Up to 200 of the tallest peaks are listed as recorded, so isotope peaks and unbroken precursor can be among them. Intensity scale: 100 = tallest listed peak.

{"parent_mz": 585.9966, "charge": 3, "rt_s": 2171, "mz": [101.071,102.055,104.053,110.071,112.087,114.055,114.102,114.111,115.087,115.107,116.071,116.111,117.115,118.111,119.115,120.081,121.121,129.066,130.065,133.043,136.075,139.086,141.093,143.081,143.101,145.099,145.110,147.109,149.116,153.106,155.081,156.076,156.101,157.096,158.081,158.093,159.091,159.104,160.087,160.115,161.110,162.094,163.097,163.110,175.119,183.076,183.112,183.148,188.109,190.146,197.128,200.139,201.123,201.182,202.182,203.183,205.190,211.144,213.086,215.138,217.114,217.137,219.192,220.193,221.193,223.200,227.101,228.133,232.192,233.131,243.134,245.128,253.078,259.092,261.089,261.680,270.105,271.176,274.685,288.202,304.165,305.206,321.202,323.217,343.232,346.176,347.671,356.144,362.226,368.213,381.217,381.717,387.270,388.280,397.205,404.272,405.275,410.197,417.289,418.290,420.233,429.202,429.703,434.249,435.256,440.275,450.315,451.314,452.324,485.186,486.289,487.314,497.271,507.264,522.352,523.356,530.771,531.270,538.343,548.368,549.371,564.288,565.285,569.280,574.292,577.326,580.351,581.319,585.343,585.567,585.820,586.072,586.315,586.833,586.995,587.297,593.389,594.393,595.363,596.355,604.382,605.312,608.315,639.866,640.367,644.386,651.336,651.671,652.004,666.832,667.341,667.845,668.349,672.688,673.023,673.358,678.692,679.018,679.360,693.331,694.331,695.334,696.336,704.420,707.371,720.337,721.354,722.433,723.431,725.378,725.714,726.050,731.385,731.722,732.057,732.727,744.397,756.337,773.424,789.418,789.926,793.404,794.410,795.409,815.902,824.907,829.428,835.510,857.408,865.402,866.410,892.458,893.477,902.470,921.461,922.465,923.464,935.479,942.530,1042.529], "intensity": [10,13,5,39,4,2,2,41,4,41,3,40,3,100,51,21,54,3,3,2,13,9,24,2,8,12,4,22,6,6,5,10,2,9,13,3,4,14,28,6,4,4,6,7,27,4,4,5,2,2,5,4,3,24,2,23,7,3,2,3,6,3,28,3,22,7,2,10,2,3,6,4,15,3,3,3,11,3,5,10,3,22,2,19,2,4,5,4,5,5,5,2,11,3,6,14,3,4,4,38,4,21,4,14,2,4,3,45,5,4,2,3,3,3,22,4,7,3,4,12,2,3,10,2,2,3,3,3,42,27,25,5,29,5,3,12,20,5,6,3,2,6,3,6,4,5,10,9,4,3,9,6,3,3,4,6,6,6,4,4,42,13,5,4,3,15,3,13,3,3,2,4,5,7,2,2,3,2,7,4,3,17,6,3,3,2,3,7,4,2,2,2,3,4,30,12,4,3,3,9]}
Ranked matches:
1) (+304.21)-EMEVQIEAAK(+304.21) (confidence 99%)
Modifications: an iTRAQ 8-plex tag on the N-terminus and an iTRAQ 8-plex tag on K10; Monoisotopic mass: 1754.9698 Da; Precursor error: -1.0 ppm; Intensity explained: 35%; Bonds covered: 9 of 9; Neutral mass: 1754.968 Da; Residues whose order the peaks leave open: none
Annotated peaks:
118.111	tag reporter
121.121	tag reporter
119.115	tag reporter
451.314	y(1)
694.331	b(3)
114.111	tag reporter
115.107	tag reporter
116.111	tag reporter
921.461	b(5)
522.352	y(2)
593.389	y(3)
793.404	b(4)
434.249	b(1)
695.334	b(3) 13C
102.055	imm(E)
722.433	y(4)
922.465	b(5) 13C
565.285	b(2)
101.071	imm(Q)
835.510	y(5)
794.410	b(4) 13C
594.393	y(3) 13C
104.053	imm(M)
696.336	b(3) 13C2
523.356	y(2) 13C
923.464	b(5) 13C2
704.420	y(4)-H2O
117.115	tag reporter
723.431	y(4) 13C
261.680	y(2)(2+)
596.355	y(8)(2+)
795.409	b(4) 13C2
435.256	b(1) 13C
114.102	tag reporter

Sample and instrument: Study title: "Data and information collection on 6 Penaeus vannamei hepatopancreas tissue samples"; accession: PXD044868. Origin (species): Penaeus vannamei. Experimental condition: material: hepatopancreas; treatment: white spot syndrome virus infection; time: 12 h post infection. The digesting enzyme was trypsin. Instrument of acquisition: Q Exactive HF.